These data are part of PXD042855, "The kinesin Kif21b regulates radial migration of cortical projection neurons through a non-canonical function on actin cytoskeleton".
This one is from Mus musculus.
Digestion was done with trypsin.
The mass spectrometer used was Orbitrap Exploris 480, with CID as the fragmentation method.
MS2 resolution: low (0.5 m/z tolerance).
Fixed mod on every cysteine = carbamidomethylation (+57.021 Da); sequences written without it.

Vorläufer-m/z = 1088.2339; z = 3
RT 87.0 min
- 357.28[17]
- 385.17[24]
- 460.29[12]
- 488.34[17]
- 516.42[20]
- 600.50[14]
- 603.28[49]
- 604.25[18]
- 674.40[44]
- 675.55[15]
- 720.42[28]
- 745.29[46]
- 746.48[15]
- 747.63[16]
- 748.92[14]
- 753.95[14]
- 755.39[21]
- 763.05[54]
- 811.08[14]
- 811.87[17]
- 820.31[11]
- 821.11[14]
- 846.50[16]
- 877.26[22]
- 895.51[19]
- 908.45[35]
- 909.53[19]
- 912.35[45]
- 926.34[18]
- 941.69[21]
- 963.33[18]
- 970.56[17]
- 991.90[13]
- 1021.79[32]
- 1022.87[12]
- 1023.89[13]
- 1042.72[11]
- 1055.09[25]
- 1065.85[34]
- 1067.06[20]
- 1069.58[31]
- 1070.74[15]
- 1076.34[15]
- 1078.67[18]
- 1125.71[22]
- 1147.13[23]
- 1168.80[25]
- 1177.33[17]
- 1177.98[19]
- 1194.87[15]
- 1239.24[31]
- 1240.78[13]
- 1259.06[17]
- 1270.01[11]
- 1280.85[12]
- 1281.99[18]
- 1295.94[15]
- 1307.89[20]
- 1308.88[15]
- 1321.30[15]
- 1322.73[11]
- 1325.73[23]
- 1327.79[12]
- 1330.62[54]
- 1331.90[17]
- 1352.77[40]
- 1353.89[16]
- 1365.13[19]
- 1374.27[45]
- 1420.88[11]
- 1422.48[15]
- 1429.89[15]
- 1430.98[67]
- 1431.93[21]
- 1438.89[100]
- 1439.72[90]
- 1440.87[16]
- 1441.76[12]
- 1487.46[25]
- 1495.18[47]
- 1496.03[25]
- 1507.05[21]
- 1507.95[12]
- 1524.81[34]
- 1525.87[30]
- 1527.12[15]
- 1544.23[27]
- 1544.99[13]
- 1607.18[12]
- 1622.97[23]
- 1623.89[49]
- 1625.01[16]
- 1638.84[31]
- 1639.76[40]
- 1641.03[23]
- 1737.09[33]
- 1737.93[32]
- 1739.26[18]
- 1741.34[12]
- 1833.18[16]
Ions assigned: 516.42 is y5, 603.28 is y6, 674.40 is y7, 745.29 is y8, 908.45 is y9, 1524.81 is y15, 763.05 is y15^2+, 1639.76 is y16, 820.31 is y16^2+, 877.26 is y17^2+, 912.35 is y18^2+, 1147.13 is y22^2+, 385.17 is b4, 755.39 is b8, 970.56 is b10, 1623.89 is b16, 1330.62 is b26^2+, 1374.27 is b27^2+, 1495.18 is b30^2+, 357.28 is a4, 604.25 is y6 M+1, 675.55 is y7 M+1, 746.48 is y8 M+1, 909.53 is y9 M+1, 1525.87 is y15 M+1, 1625.01 is b16 M+1
Rank 1: TVAIPSGESQINQ[Deamidated]IALN[Deamidated]PTGTFLYAASGNAVR
Assignment confidence: possible
Other candidates: TVAIPSGESQIN[Deamidated]QIALN[Deamidated]PTGTFLYAASGNAVR, possible
The peaks do not settle the modification site.
From protein: Kinesin-like protein KIF21A (Kif21a, Q9QXL2)
Precursor neutral mass: 3261.680 Da